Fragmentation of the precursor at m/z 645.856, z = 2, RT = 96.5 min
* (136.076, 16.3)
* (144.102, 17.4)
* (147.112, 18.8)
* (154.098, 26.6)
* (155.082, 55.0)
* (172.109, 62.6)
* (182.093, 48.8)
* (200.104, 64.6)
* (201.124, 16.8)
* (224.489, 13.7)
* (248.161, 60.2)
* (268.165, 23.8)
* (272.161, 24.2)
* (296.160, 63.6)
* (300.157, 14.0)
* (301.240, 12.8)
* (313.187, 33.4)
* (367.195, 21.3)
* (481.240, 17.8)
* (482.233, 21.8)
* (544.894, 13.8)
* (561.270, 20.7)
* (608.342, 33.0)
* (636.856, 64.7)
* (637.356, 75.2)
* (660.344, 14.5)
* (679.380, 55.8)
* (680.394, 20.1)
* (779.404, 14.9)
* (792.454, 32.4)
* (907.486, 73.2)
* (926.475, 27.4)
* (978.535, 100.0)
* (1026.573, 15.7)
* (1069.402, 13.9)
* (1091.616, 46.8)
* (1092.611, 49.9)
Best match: QALADLANFVTK
Posterior probability: 0.99
Mods: none | Formula: C58H95N15O18 | Protein: Serine protease K12H4.7 (RvY_09995-1, A0A1D1VDE9) | Protein's organism: Ramazzottius varieornatus | Order taken from the database: Q1-A2, N8-V10
Peak annotations: {"147.112": "y1", "172.109": "a2", "182.093": "b2-H2O", "200.104": "b2", "201.124": "VT internal", "248.161": "y2", "296.160": "b3-NH3", "300.157": "LAD internal", "313.187": "b3", "367.195": "b4-NH3", "481.240": "b5-H2O", "482.233": "b5-NH3", "608.342": "y5", "636.856": "precursor-H2O 2+", "637.356": "precursor-H2O 2+ 13C", "679.380": "y6", "779.404": "b8-H2O", "792.454": "y7", "907.486": "y8", "926.475": "b9-H2O", "978.535": "y9", "1091.616": "y10", "1092.611": "y10 13C"}

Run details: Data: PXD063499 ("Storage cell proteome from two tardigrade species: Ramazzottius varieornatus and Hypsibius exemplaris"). Species in the dataset: Ramazzottius varieornatus and Hypsibius exemplaris. The sample: material: storage cells; treatment: starved 48 h. Proteolysis: trypsin. Precursors were fragmented using HCD; instrument: Orbitrap Exploris 480.